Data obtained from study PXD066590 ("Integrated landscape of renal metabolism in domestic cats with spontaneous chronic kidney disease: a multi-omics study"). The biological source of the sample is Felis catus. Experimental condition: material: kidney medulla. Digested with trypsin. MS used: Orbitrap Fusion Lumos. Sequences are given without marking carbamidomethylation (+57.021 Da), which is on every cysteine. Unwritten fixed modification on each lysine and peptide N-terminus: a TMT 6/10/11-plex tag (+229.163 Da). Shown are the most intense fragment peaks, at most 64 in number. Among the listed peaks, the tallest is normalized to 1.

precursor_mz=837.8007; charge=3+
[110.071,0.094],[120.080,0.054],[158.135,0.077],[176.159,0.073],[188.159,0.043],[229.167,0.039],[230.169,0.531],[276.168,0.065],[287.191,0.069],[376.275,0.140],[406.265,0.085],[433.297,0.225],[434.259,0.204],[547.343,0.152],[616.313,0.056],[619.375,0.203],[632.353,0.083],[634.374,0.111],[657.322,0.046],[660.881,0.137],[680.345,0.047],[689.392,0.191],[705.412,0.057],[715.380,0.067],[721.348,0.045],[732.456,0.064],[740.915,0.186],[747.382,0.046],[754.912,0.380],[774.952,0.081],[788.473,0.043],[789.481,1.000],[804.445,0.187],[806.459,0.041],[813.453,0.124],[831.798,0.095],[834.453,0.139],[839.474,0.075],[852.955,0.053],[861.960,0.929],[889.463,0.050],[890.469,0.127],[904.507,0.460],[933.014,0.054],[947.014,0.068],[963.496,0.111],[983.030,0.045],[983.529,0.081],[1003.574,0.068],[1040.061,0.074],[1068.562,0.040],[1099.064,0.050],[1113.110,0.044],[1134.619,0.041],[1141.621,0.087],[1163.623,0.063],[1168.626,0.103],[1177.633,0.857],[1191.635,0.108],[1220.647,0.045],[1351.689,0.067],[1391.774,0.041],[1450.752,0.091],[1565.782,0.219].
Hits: {"GFLSAEEKGMVN[Deamidated]GLWGK": 0.99}
PTMs: deamidation on N12
Precursor mass error: -0.4 ppm
Explained intensity: 69%
Bond coverage: 16 of 16
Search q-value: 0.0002
From protein: Globin A1 (GLNA1, M3WVZ4)
Protein positions: 2-18
Taxon: Felis catus
Measured neutral mass: 2510.380 Da
Residues the ladder does not order: none
Peak annotations:
[110.071,0.094] <unassigned>,[120.080,0.054] <immonium F>,[158.135,0.077] <unassigned>,[176.159,0.073] <unassigned>,[188.159,0.043] <unassigned>,[229.167,0.039] <unassigned>,[230.169,0.531] <whole tag>,[276.168,0.065] <unassigned>,[287.191,0.069] <b1>,[376.275,0.140] <y1>,[406.265,0.085] <a2>,[433.297,0.225] <y2>,[434.259,0.204] <b2>,[547.343,0.152] <b3>,[616.313,0.056] <unassigned>,[619.375,0.203] <y3>,[632.353,0.083] <unassigned>,[634.374,0.111] <b4>,[657.322,0.046] <unassigned>,[660.881,0.137] <b8^2>,[680.345,0.047] <unassigned>,[689.392,0.191] <b9^2>,[705.412,0.057] <b5>,[715.380,0.067] <unassigned>,[721.348,0.045] <unassigned>,[732.456,0.064] <y4>,[740.915,0.186] <unassigned>,[747.382,0.046] <unassigned>,[754.912,0.380] <b10^2>,[774.952,0.081] <y10^2>,[788.473,0.043] <unassigned>,[789.481,1.000] <y5>,[804.445,0.187] <b11^2>,[806.459,0.041] <a6>,[813.453,0.124] <unassigned>,[831.798,0.095] <prec-H2O^3>,[834.453,0.139] <b6>,[839.474,0.075] <y11^2>,[852.955,0.053] <b12-H2O^2>,[861.960,0.929] <b12^2>,[889.463,0.050] <unassigned>,[890.469,0.127] <b13^2>,[904.507,0.460] <y6>,[933.014,0.054] <unassigned>,[947.014,0.068] <b14^2>,[963.496,0.111] <b7>,[983.030,0.045] <y14^2>,[983.529,0.081] <y14^2 13C>,[1003.574,0.068] <y7>,[1040.061,0.074] <b15^2>,[1068.562,0.040] <b16^2>,[1099.064,0.050] <unassigned>,[1113.110,0.044] <y16^2>,[1134.619,0.041] <y8>,[1141.621,0.087] <unassigned>,[1163.623,0.063] <unassigned>,[1168.626,0.103] <unassigned>,[1177.633,0.857] <unassigned>,[1191.635,0.108] <y9>,[1220.647,0.045] <unassigned>,[1351.689,0.067] <unassigned>,[1391.774,0.041] <unassigned>,[1450.752,0.091] <unassigned>,[1565.782,0.219] <unassigned>.